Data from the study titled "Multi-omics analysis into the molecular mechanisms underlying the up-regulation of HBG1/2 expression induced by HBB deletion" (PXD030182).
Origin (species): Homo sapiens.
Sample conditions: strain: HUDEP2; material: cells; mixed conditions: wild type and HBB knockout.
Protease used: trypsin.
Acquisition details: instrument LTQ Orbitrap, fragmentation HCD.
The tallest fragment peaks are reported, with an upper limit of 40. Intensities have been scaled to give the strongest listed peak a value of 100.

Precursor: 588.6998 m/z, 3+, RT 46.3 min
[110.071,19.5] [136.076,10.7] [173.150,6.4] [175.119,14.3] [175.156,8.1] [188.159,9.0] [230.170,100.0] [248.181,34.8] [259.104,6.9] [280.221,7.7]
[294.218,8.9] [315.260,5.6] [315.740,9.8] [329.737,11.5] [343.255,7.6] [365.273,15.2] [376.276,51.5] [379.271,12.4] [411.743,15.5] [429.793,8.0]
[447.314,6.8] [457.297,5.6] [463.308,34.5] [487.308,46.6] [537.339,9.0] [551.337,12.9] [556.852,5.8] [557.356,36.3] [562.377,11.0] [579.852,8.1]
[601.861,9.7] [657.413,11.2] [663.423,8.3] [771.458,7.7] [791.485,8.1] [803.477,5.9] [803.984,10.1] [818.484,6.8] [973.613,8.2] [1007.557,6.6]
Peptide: (tmt)-K(tmt)AVTDQTVSK(tmt)
Estimated confidence: 0.99
Competing matches: none
Modifications: a TMT 6/10/11-plex tag on the N-terminus, a TMT 6/10/11-plex tag on K1 and a TMT 6/10/11-plex tag on K10
Molecular formula: C69[13C]12H141N16[15N]3O23
Precursor error: +0.8 ppm
Intensity explained: 54%
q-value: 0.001
Order taken from the database: none
Peak labels:
whole tag 230.170
b1^2+ 294.218
b2^2+ 329.737
y1 376.276
b3^2+ 379.271
b4^2+ 429.793
y2 463.308
b5^2+ 487.308
b6^2+ 551.337
y3 562.377
b7^2+ 601.861
y4 663.423
y5 791.485
b5 973.613
y7 1007.557